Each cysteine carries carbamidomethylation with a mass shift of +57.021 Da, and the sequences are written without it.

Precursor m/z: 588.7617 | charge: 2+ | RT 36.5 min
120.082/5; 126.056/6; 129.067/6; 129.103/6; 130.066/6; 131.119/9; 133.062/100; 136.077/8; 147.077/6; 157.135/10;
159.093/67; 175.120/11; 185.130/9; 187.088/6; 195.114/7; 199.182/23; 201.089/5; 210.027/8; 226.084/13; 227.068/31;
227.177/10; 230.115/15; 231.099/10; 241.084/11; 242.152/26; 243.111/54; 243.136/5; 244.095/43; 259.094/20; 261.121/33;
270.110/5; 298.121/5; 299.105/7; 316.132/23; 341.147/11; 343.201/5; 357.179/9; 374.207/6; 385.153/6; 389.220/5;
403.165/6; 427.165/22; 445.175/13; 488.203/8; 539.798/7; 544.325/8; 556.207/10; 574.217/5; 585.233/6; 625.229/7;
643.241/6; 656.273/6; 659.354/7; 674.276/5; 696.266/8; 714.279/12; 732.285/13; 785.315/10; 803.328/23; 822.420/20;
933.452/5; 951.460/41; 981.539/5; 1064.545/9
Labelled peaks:
133.062,y1 +N
261.121,y2 +Q
374.207,y3 +L
259.094,b2 +EE
445.175,b3 +W
574.217,b4 +E
732.285,b6 +SA
803.328,b7 +A
243.111,y2-H2O
244.095,y2-NH3
357.179,y3-NH3
241.084,b2-H2O
427.165,b3-H2O
556.207,b4-H2O
643.241,b5-H2O
714.279,b6-H2O
785.315,b7-H2O
231.099,a2
157.135,internal-AL-CO
185.130,internal-AL
230.115,internal-SAA
242.152,internal-LQ
298.121,internal-EW-H2O
316.132,internal-EW
343.201,internal-SAAL
385.153,internal-WES-H2O
403.165,internal-WES
159.093,W immonium
Candidate: EEWESAALQN (99%)
Chemical formula: C50H73N13O20
Theoretical neutral mass: 1175.5095 Da
Precursor mass error: -0.5 ppm
Share of listed intensity explained: 63%
Bond coverage: 7 of 9
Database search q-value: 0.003
Order not shown by the fragments: S5-A6

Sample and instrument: Digestion enzyme: trypsin. Precursors were fragmented using HCD; instrument: Orbitrap Exploris 480.